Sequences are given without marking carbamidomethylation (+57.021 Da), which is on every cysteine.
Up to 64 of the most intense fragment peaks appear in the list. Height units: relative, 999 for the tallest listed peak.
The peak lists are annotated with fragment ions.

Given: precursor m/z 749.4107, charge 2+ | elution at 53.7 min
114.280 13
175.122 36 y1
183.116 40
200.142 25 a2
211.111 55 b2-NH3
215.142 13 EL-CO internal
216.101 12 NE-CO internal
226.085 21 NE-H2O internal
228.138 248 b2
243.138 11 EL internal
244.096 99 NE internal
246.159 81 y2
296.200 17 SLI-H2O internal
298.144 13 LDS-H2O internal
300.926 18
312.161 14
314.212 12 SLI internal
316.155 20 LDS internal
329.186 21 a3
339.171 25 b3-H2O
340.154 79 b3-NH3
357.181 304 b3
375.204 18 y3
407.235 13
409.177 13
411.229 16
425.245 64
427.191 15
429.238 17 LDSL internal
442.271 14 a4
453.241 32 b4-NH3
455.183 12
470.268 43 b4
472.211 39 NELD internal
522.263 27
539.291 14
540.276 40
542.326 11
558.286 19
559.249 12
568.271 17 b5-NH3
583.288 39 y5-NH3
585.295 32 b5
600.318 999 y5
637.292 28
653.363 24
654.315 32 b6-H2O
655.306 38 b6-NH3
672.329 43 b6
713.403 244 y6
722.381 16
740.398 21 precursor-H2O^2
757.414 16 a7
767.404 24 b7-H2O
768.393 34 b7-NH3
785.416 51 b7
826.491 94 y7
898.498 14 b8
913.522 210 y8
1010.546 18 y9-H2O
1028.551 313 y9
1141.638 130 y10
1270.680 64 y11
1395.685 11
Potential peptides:
  LNELDSLIPQEAR (confidence 98%)
Chemical formula: C64H108N18O23; Monoisotopic mass: 1496.7835 Da; Matched intensity: 90%; Bonds covered: 10 of 12; Stretches of unproven order: L1-N2, P9-Q10

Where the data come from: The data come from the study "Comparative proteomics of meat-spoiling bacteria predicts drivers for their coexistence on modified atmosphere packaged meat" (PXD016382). The enzyme used for digestion was trypsin. The peptide ions were fragmented by HCD; the mass spectrometer was Q Exactive HF-X.